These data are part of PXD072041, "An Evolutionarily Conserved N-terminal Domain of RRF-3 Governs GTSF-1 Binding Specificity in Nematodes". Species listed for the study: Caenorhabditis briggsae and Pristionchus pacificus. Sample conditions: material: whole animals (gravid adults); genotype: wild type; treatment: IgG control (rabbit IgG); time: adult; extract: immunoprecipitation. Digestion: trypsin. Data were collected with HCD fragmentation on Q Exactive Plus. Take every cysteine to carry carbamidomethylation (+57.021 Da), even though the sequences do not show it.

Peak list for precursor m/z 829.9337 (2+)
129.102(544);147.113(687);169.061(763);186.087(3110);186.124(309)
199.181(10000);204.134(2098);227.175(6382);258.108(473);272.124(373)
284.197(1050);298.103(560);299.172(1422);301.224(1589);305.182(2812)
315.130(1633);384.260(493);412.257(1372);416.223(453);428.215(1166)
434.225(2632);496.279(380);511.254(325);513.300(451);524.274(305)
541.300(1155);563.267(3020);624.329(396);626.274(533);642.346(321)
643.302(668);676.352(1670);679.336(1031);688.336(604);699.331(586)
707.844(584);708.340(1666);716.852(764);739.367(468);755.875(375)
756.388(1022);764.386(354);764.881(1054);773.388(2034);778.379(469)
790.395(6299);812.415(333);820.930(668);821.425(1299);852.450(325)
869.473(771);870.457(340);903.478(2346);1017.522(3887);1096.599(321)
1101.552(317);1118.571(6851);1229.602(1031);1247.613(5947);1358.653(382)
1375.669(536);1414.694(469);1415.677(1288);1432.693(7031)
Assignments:
y1 +K 147.11
y2 +G 204.13
y3 +T 305.18
y4 +E 434.23
y5 +E 563.27
y6 +L 676.35
y7 +N 790.40
y8 +I 903.48
y9 +N 1017.52
y10 +T 1118.57
y11 +E 1247.61
y12 +Q 1375.67
y12²⁺ 688.34
y13 +G 1432.69
y13²⁺ 716.85
y14²⁺ +L 773.39
b2 +IL 227.18
b3 +G 284.20
b4 +Q 412.26
b5 +E 541.30
b6 +T 642.35
b7 +N 756.39
b8 +I 869.47
b10 +NL 1096.60
y1-H2O 129.10
y2-H2O 186.12
y10-NH3 1101.55
y11-H2O 1229.60
y12-NH3 1358.65
y12-H2O²⁺ 679.34
y13-H2O 1414.69
y13-NH3 1415.68
y13-H2O²⁺ 707.84
y13-NH3²⁺ 708.34
y14-H2O²⁺ 764.39
y14-NH3²⁺ 764.88
b5-NH3 524.27
b7-NH3 739.37
b8-NH3 852.45
a2 199.18
a4 384.26
a5 513.30
parent-H2O²⁺ 820.93
parent-NH3²⁺ 821.43
int. GQ 186.09
int. QE 258.11
int. LGQ 299.17
int. GQE 315.13
int. LGQE 428.22
Interpretation: ILGQETNINLEETGK (prob. 99%)
Monoisotopic mass: 1657.8523 Da
Precursor mass error: +0.3 ppm
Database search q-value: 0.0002
Observed mass: 1657.853 Da